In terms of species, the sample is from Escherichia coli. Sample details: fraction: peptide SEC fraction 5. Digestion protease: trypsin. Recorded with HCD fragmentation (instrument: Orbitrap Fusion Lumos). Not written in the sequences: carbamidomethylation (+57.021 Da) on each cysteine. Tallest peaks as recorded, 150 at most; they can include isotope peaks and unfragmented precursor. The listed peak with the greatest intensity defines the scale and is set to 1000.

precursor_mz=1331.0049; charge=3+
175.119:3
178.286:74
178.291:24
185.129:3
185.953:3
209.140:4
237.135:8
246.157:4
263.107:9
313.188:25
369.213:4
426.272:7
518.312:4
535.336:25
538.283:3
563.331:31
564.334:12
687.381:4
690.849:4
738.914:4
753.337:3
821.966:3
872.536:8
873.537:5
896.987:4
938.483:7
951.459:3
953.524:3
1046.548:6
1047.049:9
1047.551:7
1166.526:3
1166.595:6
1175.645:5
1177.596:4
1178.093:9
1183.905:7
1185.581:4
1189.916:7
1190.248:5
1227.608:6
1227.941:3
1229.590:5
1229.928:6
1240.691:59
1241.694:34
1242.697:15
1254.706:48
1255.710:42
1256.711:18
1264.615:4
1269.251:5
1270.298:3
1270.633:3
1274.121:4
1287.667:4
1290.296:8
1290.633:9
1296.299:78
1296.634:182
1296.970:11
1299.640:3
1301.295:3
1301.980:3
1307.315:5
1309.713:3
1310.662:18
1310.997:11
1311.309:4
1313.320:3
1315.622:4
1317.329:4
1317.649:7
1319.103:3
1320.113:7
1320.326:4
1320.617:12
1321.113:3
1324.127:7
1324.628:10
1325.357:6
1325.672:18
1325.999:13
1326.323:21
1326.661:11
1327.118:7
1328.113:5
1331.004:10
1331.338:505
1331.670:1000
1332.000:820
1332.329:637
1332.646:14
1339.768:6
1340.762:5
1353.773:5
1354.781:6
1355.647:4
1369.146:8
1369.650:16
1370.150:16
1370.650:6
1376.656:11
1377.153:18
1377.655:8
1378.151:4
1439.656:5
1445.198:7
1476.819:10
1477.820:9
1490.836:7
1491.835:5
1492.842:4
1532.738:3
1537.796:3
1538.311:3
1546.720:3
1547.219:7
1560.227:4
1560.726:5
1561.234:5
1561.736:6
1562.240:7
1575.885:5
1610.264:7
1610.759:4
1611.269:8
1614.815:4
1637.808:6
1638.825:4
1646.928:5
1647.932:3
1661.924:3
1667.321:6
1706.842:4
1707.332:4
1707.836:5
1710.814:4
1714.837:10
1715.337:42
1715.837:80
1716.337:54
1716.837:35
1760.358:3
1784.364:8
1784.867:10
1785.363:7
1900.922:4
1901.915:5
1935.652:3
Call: not identified
Observed mass: 3989.993 Da